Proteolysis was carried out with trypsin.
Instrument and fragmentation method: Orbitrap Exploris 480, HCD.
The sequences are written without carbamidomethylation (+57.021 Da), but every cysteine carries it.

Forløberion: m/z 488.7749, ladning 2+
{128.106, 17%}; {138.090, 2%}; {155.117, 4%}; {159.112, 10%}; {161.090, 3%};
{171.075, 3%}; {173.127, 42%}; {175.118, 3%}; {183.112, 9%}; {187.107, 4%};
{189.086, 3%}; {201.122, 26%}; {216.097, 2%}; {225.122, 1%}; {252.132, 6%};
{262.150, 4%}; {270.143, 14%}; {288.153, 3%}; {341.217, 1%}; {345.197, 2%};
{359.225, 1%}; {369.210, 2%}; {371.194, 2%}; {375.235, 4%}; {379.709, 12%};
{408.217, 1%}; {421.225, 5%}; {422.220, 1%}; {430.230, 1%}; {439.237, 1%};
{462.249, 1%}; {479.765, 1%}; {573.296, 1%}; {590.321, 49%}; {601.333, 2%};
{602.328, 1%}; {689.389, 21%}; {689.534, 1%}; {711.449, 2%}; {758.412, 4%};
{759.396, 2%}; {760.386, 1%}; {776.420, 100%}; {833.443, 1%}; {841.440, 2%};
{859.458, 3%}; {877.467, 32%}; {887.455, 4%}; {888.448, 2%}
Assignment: VTSVTNLSR (99%)
Mods: none
Elemental formula: C40H73N13O15
Matched intensity: 86%
Bond coverage: 7 of 8
Peak annotations:
{128.106, 17%} ?; {138.090, 2%} ?; {155.117, 4%} ?; {159.112, 10%} internal-SV-CO; {161.090, 3%} internal-TS-CO;
{171.075, 3%} internal-TS-H2O; {173.127, 42%} a2; {175.118, 3%} y1; {183.112, 9%} b2-H2O; {187.107, 4%} internal-SV;
{189.086, 3%} internal-TS; {201.122, 26%} b2; {216.097, 2%} internal-TN; {225.122, 1%} ?; {252.132, 6%} ?;
{262.150, 4%} y2; {270.143, 14%} b3-H2O; {288.153, 3%} b3; {341.217, 1%} ?; {345.197, 2%} y6^2+;
{359.225, 1%} ?; {369.210, 2%} b4-H2O; {371.194, 2%} ?; {375.235, 4%} y3; {379.709, 12%} y7-H2O^2+;
{408.217, 1%} ?; {421.225, 5%} ?; {422.220, 1%} ?; {430.230, 1%} y8-H2O^2+; {439.237, 1%} y8^2+;
{462.249, 1%} ?; {479.765, 1%} parent-H2O^2+; {573.296, 1%} y5-NH3; {590.321, 49%} y5; {601.333, 2%} ?;
{602.328, 1%} ?; {689.389, 21%} y6; {689.534, 1%} ?; {711.449, 2%} ?; {758.412, 4%} y7-H2O;
{759.396, 2%} y7-NH3; {760.386, 1%} ?; {776.420, 100%} y7; {833.443, 1%} ?; {841.440, 2%} ?;
{859.458, 3%} y8-H2O; {877.467, 32%} y8; {887.455, 4%} ?; {888.448, 2%} ?